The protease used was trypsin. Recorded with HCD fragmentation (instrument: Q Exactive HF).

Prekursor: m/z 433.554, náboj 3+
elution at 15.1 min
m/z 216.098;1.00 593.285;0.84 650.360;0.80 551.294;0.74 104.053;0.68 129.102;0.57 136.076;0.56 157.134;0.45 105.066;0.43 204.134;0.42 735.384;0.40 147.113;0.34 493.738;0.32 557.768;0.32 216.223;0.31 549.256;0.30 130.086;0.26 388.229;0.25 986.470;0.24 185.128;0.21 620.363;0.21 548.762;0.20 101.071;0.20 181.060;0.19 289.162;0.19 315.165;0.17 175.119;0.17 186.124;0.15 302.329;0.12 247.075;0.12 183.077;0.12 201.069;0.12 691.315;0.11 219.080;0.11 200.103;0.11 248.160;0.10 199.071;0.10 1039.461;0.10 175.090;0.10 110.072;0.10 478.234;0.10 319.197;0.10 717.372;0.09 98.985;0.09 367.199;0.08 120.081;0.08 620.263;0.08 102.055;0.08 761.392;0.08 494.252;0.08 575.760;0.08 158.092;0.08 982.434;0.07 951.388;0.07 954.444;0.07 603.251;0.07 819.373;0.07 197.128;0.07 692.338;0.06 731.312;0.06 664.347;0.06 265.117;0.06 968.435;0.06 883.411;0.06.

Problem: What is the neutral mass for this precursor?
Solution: 1297.640 Da, from (m/z − 1.00728) × 3.

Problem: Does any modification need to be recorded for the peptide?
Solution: Negative.

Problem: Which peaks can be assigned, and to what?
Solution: 147.113: y1 | 204.134: y2 | 367.199: y3 | 986.470: y8 | 493.738: y8^2+ | 557.768: y9^2+ | 593.285: y10^2+ | 185.128: b2 | 129.102: y1-18 | 130.086: y1-17 | 186.124: y2-18 | 478.234: y4-17 | 548.762: y9-18^2+ | 549.256: y9-17^2+ | 157.134: a2 | 101.071: Imm-Q | 136.076: Imm-Y

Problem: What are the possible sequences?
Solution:
- IAQGYRDQYGK - very strong, 99%